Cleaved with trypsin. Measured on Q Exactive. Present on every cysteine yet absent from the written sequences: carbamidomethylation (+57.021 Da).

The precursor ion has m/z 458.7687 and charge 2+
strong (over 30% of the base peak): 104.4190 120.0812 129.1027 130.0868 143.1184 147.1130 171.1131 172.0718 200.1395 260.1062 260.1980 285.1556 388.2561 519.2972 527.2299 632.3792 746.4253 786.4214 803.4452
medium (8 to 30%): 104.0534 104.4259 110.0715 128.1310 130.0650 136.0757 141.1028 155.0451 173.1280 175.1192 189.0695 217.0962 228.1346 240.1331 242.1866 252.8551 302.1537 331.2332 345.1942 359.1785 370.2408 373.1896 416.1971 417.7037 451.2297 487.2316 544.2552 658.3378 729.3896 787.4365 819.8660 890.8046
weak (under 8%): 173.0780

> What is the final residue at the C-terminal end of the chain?
Lysine (K).

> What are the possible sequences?
LGNLMGAIK [99%]

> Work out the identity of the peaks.
M immonium 104.0534, y1-H2O 129.1027, y1-NH3 130.0868, a2 143.1184, y1 147.1130, b2 171.1131, internal-GN 172.0718, internal-MG 189.0695, internal-NL-CO 200.1395, internal-NL 228.1346, y2-H2O 242.1866, internal-MGA 260.1062, y2 260.1980, b3 285.1556, internal-LMG 302.1537, y3 331.2332, internal-NLM 359.1785, internal-LMGA 373.1896, y4 388.2561, internal-GNLM 416.1971, y5 519.2972, y6 632.3792, y7 746.4253, y8-NH3 786.4214, y8 803.4452

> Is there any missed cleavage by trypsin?
No missed cleavages.

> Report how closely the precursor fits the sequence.
Theory gives m/z 458.7679; the error is then +1.8 ppm.

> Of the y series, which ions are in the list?
y1, y2, y3, y4, y5, y6, y7 and y8.